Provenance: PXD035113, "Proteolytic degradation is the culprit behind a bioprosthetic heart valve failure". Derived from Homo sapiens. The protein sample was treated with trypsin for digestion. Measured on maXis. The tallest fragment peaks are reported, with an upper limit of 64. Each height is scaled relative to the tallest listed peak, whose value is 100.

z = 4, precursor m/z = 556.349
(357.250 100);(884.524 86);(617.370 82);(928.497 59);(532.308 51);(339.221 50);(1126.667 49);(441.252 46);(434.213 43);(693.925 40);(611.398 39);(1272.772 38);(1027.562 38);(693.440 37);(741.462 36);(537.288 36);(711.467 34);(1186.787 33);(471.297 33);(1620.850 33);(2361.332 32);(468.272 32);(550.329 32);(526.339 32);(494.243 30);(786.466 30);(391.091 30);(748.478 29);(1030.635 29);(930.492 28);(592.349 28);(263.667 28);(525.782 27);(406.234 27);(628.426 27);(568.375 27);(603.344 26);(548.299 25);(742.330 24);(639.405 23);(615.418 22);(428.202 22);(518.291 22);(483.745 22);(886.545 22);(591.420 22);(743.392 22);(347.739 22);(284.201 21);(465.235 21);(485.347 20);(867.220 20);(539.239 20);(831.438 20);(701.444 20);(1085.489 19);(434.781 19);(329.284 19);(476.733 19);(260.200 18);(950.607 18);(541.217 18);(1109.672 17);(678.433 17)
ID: KLNLVATPLFLKPGIPYPIK - 0.90
Theoretical neutral mass: 2221.3602 Da | Intensity explained: 24% | Cleavages seen: 7 of 19 | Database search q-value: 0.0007 | Protein: Complement C5 (C5, P01031) | Protein positions: 353-372 | Organism: Homo sapiens
Peaks accounted for: 357.250 -> y3, 884.524 -> y8, 617.370 -> y5, 1272.772 -> y11, 693.440 -> y12²⁺, 741.462 -> p³⁺, 471.297 -> int PLFL, 568.375 -> b5, 260.200 -> y2, 950.607 -> b9